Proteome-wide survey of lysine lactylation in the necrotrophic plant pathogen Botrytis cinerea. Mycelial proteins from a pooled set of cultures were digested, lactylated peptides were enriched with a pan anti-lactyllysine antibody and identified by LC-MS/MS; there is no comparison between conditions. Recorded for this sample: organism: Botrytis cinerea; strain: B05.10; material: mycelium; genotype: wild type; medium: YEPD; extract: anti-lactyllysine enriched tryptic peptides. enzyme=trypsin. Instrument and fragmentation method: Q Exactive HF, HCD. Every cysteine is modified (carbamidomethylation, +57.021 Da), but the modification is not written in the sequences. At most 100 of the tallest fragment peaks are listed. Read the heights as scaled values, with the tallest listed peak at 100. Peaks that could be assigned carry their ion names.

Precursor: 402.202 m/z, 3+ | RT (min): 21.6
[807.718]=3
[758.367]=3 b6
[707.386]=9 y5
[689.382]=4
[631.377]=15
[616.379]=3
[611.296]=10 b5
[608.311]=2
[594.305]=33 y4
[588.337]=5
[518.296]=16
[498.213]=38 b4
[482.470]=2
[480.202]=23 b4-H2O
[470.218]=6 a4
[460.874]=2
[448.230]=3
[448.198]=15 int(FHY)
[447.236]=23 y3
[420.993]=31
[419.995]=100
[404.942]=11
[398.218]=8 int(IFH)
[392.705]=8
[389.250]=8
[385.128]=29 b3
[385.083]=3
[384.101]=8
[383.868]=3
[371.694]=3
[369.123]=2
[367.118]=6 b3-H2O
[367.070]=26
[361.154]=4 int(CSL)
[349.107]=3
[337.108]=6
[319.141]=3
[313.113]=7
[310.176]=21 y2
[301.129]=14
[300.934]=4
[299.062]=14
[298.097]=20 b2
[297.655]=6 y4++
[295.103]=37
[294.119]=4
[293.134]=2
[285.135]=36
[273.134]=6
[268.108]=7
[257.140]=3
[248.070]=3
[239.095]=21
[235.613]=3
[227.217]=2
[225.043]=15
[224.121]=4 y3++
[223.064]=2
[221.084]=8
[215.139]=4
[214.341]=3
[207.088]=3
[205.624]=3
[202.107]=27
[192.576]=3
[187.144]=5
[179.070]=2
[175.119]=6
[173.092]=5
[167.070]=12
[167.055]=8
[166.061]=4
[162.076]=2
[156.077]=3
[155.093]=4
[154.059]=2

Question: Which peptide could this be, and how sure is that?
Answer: HCSLIFHYK, secure

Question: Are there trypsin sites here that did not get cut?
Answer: Zero.

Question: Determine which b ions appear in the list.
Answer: b2, b3, b4, b5 and b6.